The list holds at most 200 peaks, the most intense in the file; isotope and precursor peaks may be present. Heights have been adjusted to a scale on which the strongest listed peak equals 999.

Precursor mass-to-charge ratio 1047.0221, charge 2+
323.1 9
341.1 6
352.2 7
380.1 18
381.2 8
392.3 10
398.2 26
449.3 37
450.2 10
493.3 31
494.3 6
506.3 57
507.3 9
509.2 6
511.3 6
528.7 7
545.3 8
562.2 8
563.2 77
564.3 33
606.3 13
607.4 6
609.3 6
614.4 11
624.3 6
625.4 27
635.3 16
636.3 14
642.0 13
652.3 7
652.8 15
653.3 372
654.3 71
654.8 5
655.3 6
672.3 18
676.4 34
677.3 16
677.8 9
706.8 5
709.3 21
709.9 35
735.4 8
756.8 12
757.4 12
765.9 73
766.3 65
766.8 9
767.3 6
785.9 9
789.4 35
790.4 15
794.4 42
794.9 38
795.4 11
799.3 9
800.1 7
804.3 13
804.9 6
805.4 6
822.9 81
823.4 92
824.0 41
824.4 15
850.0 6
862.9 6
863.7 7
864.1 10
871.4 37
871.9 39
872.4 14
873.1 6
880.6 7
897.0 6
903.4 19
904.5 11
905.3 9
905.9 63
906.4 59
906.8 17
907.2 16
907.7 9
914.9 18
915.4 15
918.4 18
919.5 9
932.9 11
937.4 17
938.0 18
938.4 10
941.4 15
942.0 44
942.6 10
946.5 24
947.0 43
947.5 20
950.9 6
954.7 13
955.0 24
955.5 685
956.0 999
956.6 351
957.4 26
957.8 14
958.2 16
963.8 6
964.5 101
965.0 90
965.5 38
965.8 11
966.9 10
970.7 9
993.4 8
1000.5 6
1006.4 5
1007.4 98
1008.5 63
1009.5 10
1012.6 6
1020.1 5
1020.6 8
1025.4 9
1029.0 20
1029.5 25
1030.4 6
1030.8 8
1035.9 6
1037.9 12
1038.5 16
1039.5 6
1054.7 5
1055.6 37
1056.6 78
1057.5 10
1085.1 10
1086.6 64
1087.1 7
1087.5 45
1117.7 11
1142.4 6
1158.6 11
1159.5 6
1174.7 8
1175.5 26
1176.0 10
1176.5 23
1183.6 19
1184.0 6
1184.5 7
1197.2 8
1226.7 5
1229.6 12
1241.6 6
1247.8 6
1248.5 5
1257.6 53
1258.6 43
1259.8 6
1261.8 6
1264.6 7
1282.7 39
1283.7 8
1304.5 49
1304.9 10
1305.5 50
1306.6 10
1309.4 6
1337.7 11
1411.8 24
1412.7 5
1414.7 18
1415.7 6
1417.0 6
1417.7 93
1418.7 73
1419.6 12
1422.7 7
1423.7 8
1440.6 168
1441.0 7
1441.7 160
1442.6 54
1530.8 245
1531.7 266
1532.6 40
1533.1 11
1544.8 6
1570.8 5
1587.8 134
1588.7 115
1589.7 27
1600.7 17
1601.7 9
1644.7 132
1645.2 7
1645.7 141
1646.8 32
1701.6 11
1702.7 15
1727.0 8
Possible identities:
1. [+304.2071]-STC[+57.0215]PPC[+57.0215]PAELLGGPSVF (0.99)
Mods: a TMTpro tag on the N-terminus, carbamidomethylation on C3 and carbamidomethylation on C6
Formula: C86[13C]7H146N20[15N]2O28S2
Share of listed intensity explained: 30%
Cleavages seen: 9 of 16
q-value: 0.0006
Measured neutral mass: 2092.030 Da
Specificity: one end was not made by the enzyme
Interpreted peaks:
449.3,y4
450.2,y4 M+1
493.3,b2
494.3,b2 M+1
506.3,y5
507.3,y5 M+1
563.2,y6
564.3,y6 M+1
625.4,a3
653.3,b3
654.3,b3 M+1
676.4,y7
677.3,y7 M+1
789.4,y8
790.4,y8 M+1
1007.4,b6
1008.5,b6 M+1
1175.5,b8
1304.5,b9
1417.7,b10
1418.7,b10 M+1
1440.6,y14
1530.8,b11
1531.7,b11 M+1
1587.8,b12
1588.7,b12 M+1
1644.7,b13

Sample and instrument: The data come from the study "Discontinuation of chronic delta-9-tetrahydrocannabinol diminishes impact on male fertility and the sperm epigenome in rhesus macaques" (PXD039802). Species: Macaca mulatta. Adult male rhesus macaques consumed daily THC edibles with stepwise dose increases, then stopped THC; each animal served as its own control. Seminal fluid was sampled before THC, at moderate and heavy THC doses, and after discontinuation, and compared by TMT quantitative proteomics. Recorded for this sample: run type: fraction series; material: seminal fluid; mixed conditions: pre-THC, moderate THC, heavy THC and post-discontinuation samples plus pooled reference. The protease here was trypsin. Data were collected on Orbitrap Fusion. Low-resolution MS/MS; allow 0.5 m/z on fragment masses.